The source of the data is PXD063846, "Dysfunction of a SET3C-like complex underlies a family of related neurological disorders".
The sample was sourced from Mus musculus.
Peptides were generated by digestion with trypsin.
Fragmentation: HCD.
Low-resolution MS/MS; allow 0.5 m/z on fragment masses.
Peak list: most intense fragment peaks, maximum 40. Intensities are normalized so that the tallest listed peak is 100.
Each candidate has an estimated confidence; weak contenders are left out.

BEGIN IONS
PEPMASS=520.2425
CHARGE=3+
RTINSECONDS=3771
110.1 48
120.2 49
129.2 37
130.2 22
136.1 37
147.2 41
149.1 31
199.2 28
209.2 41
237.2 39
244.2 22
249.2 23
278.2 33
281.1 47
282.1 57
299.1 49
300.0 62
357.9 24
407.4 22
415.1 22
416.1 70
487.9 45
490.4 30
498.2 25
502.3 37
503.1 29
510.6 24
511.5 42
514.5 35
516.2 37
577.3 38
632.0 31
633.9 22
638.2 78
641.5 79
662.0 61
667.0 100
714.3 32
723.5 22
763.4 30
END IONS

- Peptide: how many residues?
  Peptide length = 13 residues.

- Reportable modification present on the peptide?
  Yes, as follows: carbamidomethylation on C4.

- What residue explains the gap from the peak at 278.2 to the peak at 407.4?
  Spacing 129.2 -> glutamate (E), residue mass 129.0.

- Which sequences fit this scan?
  HVTC[+57.0215]AFEHGLEMK
Probability correct: 99%

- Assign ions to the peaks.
  641.5  b11(2+)
662.0  y11(2+)
282.1  y7(3+)
120.2  immonium F
110.1  immonium H
147.2  y1
209.2  a2
237.2  b2
577.3  y5
129.2  y1-H2O
514.5  parent-H2O(3+)
278.2  y2
714.3  y6
498.2  b4
357.9  y6(2+)
407.4  y3

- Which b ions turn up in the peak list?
  b2, b4 and b11.

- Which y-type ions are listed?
  y1, y2, y3, y5, y6, y7 and y11.

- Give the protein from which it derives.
  Protein Jade-3 (Jade3, Q6IE82), residues 335 to 347.